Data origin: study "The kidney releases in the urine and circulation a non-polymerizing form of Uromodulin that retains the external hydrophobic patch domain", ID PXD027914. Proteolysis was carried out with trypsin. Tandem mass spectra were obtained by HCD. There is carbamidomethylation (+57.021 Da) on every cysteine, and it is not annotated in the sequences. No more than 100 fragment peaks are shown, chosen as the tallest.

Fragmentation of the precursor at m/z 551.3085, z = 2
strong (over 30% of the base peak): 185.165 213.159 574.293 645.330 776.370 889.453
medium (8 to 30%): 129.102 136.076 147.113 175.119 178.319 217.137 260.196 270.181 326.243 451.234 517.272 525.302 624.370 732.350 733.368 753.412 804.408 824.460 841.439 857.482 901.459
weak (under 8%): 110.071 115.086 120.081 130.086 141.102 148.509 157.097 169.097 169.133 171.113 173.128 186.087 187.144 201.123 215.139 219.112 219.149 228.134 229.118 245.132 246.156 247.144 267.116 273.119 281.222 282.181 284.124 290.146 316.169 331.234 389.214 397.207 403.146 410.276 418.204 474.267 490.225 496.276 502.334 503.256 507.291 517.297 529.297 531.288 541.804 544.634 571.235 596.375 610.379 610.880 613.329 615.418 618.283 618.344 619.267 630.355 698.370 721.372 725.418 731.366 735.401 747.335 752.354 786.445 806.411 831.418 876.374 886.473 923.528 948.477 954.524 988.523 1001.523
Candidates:
1. LVLMAGQVDR | 0.99
Elemental formula: C47H84N14O14S; Intensity explained: 47%; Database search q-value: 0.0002; Precursor neutral mass: 1100.602 Da; Residues whose order the peaks leave open: none
Fragment annotation:
  175.119 y1
  185.165 a2
  186.087 int GQ
  213.159 b2
  217.137 int LM-CO
  228.134 int QV
  245.132 int LM
  273.119 y2-NH3
  290.146 y2
  316.169 int LMA
  326.243 b3
  389.214 y3
  517.272 y4
  574.293 y5
  645.330 y6
  776.370 y7
  889.453 y8
  988.523 y9
Probable second peptide in the scan: KPAIDVEPADTADLAK, charge 3, m/z 551.96; its peaks: y1 147.113, y3 331.234, b4 410.276, y5 517.297, b5 525.302, y6 618.344, b6 624.370, y7 733.368, b7 753.412, y8 804.408, y9 901.459